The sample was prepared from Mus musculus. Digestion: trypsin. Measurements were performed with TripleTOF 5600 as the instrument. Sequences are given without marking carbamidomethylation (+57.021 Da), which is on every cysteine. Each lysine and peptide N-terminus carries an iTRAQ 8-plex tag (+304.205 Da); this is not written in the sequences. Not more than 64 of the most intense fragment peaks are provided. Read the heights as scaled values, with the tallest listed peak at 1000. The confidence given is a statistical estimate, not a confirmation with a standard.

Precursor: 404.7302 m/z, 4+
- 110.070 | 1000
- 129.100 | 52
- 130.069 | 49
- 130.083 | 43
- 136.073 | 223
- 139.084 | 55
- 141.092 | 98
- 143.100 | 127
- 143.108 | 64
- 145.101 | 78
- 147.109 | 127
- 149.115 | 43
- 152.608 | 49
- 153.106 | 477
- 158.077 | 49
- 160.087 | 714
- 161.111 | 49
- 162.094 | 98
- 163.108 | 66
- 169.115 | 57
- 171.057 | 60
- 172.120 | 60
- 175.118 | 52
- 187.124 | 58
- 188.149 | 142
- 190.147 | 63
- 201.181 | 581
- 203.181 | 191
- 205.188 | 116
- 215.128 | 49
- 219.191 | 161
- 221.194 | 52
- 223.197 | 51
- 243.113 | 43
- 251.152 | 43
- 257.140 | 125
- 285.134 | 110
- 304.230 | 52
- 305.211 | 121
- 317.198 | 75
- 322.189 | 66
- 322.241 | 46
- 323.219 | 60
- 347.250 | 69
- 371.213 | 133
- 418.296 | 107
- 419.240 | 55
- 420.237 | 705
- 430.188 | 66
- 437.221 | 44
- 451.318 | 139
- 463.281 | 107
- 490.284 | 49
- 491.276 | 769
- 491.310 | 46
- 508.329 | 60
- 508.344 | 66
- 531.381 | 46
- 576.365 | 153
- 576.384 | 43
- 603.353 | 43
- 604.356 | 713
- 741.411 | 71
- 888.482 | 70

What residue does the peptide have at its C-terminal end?
Lysine, written K.

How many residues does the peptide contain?
The peptide has 8 residues.

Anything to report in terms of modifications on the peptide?
Negative.

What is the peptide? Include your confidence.
DAIHFYNK [near certain, 99%]

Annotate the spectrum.
H immonium = 110.07 | Y immonium = 136.07 | HF-28 internal = 257.14 | HF internal = 285.13 | cleaved tag = 305.21 | b4^2+ = 371.21 | b1 = 420.24 | y1 = 451.32 | a2 = 463.28 | b2 = 491.28 | a3 = 576.37 | b3 = 604.36 | b4 = 741.41 | b5 = 888.48

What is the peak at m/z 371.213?
mz=371.213; ion=b4^2+; description=the first 4 residues (DAIH), charge 2+

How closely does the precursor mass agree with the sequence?
Calculation gives m/z 404.7318, hence an error of -3.9 ppm.